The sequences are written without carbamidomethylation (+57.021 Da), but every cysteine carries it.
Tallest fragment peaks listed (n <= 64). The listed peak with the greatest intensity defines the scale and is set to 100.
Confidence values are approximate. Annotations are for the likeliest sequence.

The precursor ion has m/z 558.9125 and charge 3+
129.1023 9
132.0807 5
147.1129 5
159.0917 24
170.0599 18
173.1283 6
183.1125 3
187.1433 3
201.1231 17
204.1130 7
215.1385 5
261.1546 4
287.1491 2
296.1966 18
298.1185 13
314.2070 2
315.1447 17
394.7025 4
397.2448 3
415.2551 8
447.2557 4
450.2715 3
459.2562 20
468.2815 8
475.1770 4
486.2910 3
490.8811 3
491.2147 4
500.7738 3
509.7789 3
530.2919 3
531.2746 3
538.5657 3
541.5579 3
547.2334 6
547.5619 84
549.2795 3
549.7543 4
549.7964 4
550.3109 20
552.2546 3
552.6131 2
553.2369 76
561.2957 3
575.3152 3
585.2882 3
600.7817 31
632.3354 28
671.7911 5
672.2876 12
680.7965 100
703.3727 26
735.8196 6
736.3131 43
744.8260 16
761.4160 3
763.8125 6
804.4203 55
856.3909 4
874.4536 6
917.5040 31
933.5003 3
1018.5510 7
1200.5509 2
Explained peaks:
mz,ion
147.1129,y1
585.2882,y5
552.2546,y9^2
1200.5509,y10
600.7817,y10^2
680.7965,y11^2
744.8260,y12^2
315.1447,b2
475.1770,b3
129.1023,y1-H2O
671.7911,y11-H2O^2
672.2876,y11-NH3^2
735.8196,y12-H2O^2
736.3131,y12-NH3^2
298.1185,b2-NH3
287.1491,a2
553.2369,precursor-NH3^3
159.0917,imm W
Top candidate: WQCPTCEKSYTSK (99%)
Mods: only the fixed ones
Molecular formula: C71H107N19O24S2
Intensity explained: 45%
Bond coverage: 6 of 12
Order not shown by the fragments: T5-K8, S9-S12

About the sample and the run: Sample conditions: run type: standard. The fragmentation method was HCD. These are synthetic peptides, not a digest.